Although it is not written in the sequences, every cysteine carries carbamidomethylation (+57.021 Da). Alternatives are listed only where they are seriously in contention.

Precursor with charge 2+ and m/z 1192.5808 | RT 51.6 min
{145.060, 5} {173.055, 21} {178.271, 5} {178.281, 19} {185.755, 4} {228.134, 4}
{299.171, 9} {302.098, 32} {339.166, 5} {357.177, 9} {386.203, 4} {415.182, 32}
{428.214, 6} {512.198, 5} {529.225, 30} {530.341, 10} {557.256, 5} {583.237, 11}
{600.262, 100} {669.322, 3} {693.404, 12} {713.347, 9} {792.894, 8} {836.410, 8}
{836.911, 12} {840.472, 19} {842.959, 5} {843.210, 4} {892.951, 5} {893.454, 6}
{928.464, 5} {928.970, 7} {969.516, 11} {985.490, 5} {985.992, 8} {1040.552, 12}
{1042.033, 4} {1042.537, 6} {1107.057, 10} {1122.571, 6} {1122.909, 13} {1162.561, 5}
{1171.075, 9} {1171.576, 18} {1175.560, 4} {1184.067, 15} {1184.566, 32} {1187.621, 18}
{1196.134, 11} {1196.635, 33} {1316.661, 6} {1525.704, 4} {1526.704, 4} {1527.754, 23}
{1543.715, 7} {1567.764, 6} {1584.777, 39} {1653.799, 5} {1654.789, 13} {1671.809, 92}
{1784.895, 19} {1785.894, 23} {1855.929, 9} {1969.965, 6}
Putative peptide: (+43.01)-EELNAISGPNEFAEFYNRLK [90%]
Formula: C106H158N28O35 | Theoretical neutral mass: 2383.1444 Da | Cleavages seen: 15 of 19 | Measured neutral mass: 2383.147 Da
Peaks accounted for: a1 = 145.060 | b1 = 173.055 | int(LN) = 228.134 | int(LNA) = 299.171 | b2 = 302.098 | int(ELN-H2O) = 339.166 | int(ELN) = 357.177 | int(NAIS) = 386.203 | b3 = 415.182 | int(ELNA) = 428.214 | b4-NH3 = 512.198 | b4 = 529.225 | y4 = 530.341 | b5-NH3 = 583.237 | b5 = 600.262 | y5 = 693.404 | b6 = 713.347 | y13++ = 792.894 | y14++ = 836.410 | y14++ isotope = 836.911 | y6 = 840.472 | y15++ = 892.951 | y15++ isotope = 893.454 | y16++ = 928.464 | y16++ isotope = 928.970 | y7 = 969.516 | y17++ = 985.490 | y17++ isotope = 985.992 | y8 = 1040.552 | y18++ = 1042.033 | y18++ isotope = 1042.537 | parent-NH3++ = 1184.067 | parent-NH3++ isotope = 1184.566 | y9 = 1187.621 | y10 = 1316.661 | y12 = 1527.754 | y13-NH3 = 1567.764 | y13 = 1584.777 | y14-H2O = 1653.799 | y14-NH3 = 1654.789 | y14 = 1671.809 | y15 = 1784.895 | y15 isotope = 1785.894 | y16 = 1855.929 | y17 = 1969.965

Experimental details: Organisms in this study: Homo sapiens and Mus musculus. Recorded for this sample: genotype: JMJD5 wild type. Enzymatic digestion was performed using trypsin. Recorded with HCD fragmentation (instrument: Orbitrap Fusion Lumos).